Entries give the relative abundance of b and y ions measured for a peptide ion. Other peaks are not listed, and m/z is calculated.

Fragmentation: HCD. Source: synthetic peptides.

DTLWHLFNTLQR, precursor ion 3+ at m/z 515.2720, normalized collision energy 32
175.119 [17] y(1) / 208.634 [1] y(3)^2 / 217.082 [42] b(2) / 259.158 [2] y(4)^2 / 303.178 [37] y(2) / 330.166 [2] b(3) / 416.262 [36] y(3) / 514.785 [100] y(8)^2 /
516.245 [2] b(4) / 517.309 [36] y(4) / 607.825 [32] y(9)^2 / 631.352 [53] y(5) / 653.304 [10] b(5) / 664.367 [23] y(10)^2 / 714.891 [2] y(11)^2 / 766.388 [8] b(6) /
778.421 [76] y(6) / 891.505 [73] y(7) / 913.457 [4] b(7) / 1027.500 [2] b(8) / 1028.564 [20] y(8)

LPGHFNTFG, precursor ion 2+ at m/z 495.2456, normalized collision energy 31
203.116 [3] b(4)^2 / 211.144 [7] b(2) / 223.108 [89] y(2) / 324.155 [7] y(3) / 333.672 [19] b(6)^2 / 384.195 [30] b(7)^2 / 405.224 [13] b(4) / 438.704 [18] y(8)^2 /
552.293 [12] b(5) / 666.336 [31] b(6) / 767.383 [100] b(7) / 779.347 [7] y(7) / 876.400 [33] y(8)

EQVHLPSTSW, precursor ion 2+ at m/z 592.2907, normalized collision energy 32
205.097 [100] y(1) / 258.108 [11] b(2) / 292.129 [58] y(2) / 494.236 [49] b(4) / 577.262 [9] y(5) / 607.320 [90] b(5) / 704.373 [4] b(6) / 791.405 [11] b(7) /
892.452 [10] b(8) / 979.484 [13] b(9)

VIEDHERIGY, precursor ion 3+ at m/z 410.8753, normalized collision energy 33
182.081 [42] y(1) / 213.160 [6] b(2) / 239.103 [19] y(2) / 254.648 [3] y(4)^2 / 352.187 [3] y(3) / 387.698 [100] y(6)^2 / 445.212 [56] y(7)^2 / 508.288 [42] y(4) /
509.733 [48] y(8)^2 / 566.275 [54] y(9)^2 / 637.330 [96] y(5) / 774.389 [72] y(6) / 889.416 [64] y(7) / 1018.459 [39] y(8)

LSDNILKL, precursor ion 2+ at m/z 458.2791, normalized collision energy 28
132.102 [16] y(1) / 201.123 [24] b(2) / 260.197 [37] y(2) / 316.150 [2] b(3) / 373.281 [20] y(3) / 392.732 [3] b(7)^2 / 401.737 [2] y(7)^2 / 430.193 [22] b(4) /
486.365 [4] y(4) / 543.277 [22] b(5) / 600.408 [11] y(5) / 656.361 [6] b(6) / 715.435 [47] y(6) / 784.456 [11] b(7) / 802.467 [100] y(7)

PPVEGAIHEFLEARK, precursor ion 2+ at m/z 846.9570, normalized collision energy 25
147.113 [9] y(1) / 294.181 [16] b(3) / 374.251 [37] y(3) / 423.224 [28] b(4) / 480.245 [14] b(5) / 551.282 [14] b(6) / 664.366 [25] b(7) / 749.904 [23] y(13)^2 /
763.446 [23] y(6) / 773.904 [23] b(14)^2 / 798.431 [100] y(14)^2 / 801.425 [21] b(8) / 892.489 [12] y(7) / 930.468 [12] b(9) / 1029.548 [35] y(8) / 1142.632 [12] y(9) /
1270.690 [18] y(11) / 1319.663 [21] b(12) / 1399.733 [23] y(12) / 1498.801 [14] y(13)

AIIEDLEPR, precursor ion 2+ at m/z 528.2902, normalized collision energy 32
175.119 [4] y(1) / 185.128 [53] b(2) / 272.172 [52] y(2) / 298.213 [8] b(3) / 401.214 [9] y(3) / 436.230 [6] y(7)^2 / 514.298 [34] y(4) / 542.282 [3] b(5) /
629.325 [67] y(5) / 758.368 [97] y(6) / 871.452 [100] y(7) / 984.536 [1] y(8)

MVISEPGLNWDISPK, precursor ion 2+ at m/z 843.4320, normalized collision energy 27
147.113 [2] y(1) / 231.116 [40] b(2) / 244.166 [6] y(2) / 331.198 [8] y(3) / 344.200 [14] b(3) / 431.232 [6] b(4) / 444.282 [3] y(4) / 559.309 [2] y(5) /
560.275 [5] b(5) / 563.798 [25] y(10)^2 / 628.320 [3] y(11)^2 / 728.378 [2] y(13)^2 / 745.388 [4] y(6) / 859.431 [6] y(7) / 972.515 [2] y(8) / 1029.536 [5] y(9) /
1126.589 [100] y(10) / 1255.632 [6] y(11) / 1342.664 [22] y(12) / 1455.748 [9] y(13)

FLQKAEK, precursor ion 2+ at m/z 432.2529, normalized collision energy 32
147.113 [41] y(1) / 261.160 [20] b(2) / 276.155 [14] y(2) / 347.193 [47] y(3) / 358.719 [25] y(6)^2 / 389.218 [2] b(3) / 475.287 [37] y(4) / 588.350 [7] b(5) /
603.346 [100] y(5) / 716.430 [60] y(6)

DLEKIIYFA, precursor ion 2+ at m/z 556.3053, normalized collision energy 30
229.118 [25] b(2) / 237.123 [95] y(2) / 358.161 [11] b(3) / 400.187 [8] y(3) / 486.256 [18] b(4) / 599.340 [41] b(5) / 712.424 [78] b(6) / 754.450 [10] y(6) /
875.487 [100] b(7) / 883.492 [20] y(7) / 1022.556 [4] b(8)

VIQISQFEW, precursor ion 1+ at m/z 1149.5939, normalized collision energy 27
205.097 [3] y(1) / 213.160 [8] b(2) / 334.140 [4] y(2) / 341.218 [100] b(3) / 454.302 [29] b(4) / 481.208 [7] y(3) / 541.334 [13] b(5) / 609.267 [7] y(4) /
669.393 [20] b(6) / 696.299 [7] y(5) / 809.383 [4] y(6) / 816.461 [30] b(7) / 937.441 [4] y(7) / 945.504 [12] b(8)